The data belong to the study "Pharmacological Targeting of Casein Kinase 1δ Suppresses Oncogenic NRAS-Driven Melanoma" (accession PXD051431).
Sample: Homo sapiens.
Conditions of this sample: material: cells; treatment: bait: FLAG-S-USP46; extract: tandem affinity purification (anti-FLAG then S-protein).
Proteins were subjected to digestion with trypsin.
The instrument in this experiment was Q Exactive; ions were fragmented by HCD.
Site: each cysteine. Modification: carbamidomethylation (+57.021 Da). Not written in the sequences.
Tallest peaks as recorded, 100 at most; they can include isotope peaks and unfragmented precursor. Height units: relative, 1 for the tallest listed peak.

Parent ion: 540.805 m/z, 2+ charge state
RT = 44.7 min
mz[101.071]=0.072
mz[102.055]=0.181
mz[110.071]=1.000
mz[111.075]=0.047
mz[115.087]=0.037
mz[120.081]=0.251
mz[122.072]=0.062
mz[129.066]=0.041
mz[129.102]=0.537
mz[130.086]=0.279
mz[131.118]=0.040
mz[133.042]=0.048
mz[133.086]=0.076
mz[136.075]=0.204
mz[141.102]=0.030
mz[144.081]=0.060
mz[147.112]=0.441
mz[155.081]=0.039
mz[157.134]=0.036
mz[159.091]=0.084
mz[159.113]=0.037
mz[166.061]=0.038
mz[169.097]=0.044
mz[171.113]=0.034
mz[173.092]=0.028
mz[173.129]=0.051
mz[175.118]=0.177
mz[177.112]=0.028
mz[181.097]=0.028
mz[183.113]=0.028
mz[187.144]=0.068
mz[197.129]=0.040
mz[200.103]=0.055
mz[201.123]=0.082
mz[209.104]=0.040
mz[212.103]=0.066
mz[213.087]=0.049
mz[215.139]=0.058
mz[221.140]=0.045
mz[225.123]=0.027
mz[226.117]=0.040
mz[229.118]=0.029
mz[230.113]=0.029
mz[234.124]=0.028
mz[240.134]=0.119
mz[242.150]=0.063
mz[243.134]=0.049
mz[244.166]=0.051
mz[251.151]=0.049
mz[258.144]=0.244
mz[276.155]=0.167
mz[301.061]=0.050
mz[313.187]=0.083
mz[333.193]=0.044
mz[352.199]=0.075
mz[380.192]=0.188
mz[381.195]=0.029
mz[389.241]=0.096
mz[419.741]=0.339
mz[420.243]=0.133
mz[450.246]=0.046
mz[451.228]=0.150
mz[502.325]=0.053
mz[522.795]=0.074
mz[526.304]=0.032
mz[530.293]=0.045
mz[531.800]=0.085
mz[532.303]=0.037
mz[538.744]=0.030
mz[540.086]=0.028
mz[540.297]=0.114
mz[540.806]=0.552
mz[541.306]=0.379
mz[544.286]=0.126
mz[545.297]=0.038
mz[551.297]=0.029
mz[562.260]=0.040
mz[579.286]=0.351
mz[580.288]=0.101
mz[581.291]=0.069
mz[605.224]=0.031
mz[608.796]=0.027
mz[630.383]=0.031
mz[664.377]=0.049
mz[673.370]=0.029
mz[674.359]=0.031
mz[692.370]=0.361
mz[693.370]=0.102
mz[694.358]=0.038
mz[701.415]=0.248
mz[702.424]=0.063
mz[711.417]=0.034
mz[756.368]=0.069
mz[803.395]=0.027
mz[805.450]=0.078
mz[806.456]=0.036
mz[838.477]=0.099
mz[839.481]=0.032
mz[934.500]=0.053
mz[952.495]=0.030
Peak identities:
ion	m/z
y1 +K	147.112
y2 +E	276.155
y3 +I	389.241
y4 +L	502.325
b5	579.286
b6 +L	692.370
b7 +I	805.450
b8 +E	934.500
y1-H2O	129.102
y1-NH3	130.086
y2-H2O	258.144
b5-NH3	562.260
b6-H2O	674.359
a6	664.377
precursor-H2O++	531.800
precursor++	540.806
imm E	102.055
imm Y	136.075
precursor-H2O++ 13C	532.303
precursor++ 13C	541.306
b5 13C	580.288
b5 13C2	581.291
b6 13C	693.370
b7 13C	806.456
Leading candidate: TGRYTLIEK
Match probability: 0.95
Matched intensity: 44%
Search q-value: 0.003
Precursor neutral mass: 1079.595 Da